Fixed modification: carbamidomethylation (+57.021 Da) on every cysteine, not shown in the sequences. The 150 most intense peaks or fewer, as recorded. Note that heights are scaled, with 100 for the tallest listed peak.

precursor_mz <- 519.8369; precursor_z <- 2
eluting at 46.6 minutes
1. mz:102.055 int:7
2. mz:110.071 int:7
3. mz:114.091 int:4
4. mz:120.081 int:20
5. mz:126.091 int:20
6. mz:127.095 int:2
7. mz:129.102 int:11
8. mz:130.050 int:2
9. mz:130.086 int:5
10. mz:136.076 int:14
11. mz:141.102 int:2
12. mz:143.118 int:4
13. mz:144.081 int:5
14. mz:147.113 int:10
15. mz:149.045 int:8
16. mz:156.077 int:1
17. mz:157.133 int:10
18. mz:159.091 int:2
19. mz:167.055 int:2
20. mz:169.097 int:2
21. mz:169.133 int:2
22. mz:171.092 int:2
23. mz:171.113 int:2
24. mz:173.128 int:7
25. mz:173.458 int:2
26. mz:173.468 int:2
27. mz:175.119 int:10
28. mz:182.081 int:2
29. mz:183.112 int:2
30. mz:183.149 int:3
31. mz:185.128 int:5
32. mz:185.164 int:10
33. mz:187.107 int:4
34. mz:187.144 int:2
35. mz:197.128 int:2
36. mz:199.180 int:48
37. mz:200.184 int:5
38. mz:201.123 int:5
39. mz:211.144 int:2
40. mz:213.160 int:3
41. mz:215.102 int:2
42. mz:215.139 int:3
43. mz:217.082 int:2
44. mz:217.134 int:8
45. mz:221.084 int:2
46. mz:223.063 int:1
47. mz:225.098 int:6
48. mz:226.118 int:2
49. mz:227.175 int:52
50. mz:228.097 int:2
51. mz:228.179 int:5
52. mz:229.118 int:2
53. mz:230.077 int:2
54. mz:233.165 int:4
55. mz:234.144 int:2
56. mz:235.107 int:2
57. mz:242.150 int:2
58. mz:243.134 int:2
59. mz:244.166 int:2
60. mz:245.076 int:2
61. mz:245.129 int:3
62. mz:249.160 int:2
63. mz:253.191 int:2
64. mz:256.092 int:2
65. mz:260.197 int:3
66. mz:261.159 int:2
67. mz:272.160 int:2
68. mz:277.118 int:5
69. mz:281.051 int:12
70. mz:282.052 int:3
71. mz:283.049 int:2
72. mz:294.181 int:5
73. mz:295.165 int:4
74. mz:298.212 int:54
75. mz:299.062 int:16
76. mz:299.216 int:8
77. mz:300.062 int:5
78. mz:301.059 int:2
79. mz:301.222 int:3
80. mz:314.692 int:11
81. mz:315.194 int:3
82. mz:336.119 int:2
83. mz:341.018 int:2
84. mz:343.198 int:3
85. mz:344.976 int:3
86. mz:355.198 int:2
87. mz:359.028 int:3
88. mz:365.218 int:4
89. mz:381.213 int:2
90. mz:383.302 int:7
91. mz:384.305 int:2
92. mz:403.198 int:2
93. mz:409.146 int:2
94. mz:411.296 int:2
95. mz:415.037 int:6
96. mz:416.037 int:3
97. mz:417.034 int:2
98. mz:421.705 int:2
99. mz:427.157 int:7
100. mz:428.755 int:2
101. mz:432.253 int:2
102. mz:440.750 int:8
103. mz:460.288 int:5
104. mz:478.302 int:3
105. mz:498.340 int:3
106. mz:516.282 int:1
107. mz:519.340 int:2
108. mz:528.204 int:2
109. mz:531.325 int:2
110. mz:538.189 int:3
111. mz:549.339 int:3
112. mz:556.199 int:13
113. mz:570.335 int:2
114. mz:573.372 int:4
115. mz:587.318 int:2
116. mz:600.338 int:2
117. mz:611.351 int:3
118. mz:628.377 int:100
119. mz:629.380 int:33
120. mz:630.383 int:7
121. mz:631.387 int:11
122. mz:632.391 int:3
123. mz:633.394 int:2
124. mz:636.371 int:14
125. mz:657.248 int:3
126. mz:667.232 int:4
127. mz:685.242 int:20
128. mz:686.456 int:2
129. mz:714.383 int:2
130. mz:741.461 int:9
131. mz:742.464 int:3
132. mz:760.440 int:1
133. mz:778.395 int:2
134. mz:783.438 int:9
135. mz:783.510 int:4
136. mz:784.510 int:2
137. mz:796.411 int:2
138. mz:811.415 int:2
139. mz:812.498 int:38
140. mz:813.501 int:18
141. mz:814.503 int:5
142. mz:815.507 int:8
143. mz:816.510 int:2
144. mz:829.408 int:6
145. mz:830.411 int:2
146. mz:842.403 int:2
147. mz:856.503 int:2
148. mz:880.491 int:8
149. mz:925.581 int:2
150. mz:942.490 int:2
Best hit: LLAIPASVVR, secure
PTMs: none
Molecular formula: C48H87N13O12
Theoretical neutral mass: 1037.6597 Da
Precursor error: -0.5 ppm
Explained intensity: 48%
Cleavages seen: 7 of 9
Observed mass: 1037.659 Da
Termini: one end was not made by the enzyme
Stretches of unproven order: S7-V9
Interpreted peaks:
| m/z | ion |
|---|---|
| 141.10 | int(PA-CO) |
| 157.13 | int(LA-CO) |
| 169.10 | int(PA) |
| 175.12 | y1 |
| 183.15 | int(IP-CO) |
| 185.13 | int(LA) |
| 187.11 | int(SV) |
| 199.18 | a2 |
| 200.18 | a2 isotope |
| 211.14 | int(IP) |
| 227.18 | b2 |
| 228.18 | b2 isotope |
| 298.21 | b3 |
| 299.22 | b3 isotope |
| 314.69 | y6^2 |
| 315.19 | y6^2 isotope |
| 355.20 | int(PASV) |
| 383.30 | a4 |
| 384.31 | a4 isotope |
| 411.30 | b4 |
| 460.29 | y4 |
| 531.33 | y5 |
| 611.35 | y6-NH3 |
| 628.38 | y6 |
| 629.38 | y6 isotope |
| 630.38 | y6 2nd isotope |
| 741.46 | y7 |
| 742.46 | y7 isotope |
| 812.50 | y8 |
| 813.50 | y8 isotope |
| 814.50 | y8 2nd isotope |
| 925.58 | y9 |

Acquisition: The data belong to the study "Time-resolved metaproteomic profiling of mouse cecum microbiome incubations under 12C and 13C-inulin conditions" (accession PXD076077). The digesting enzyme was trypsin. Tandem mass spectra were obtained on Orbitrap Fusion by means of HCD fragmentation.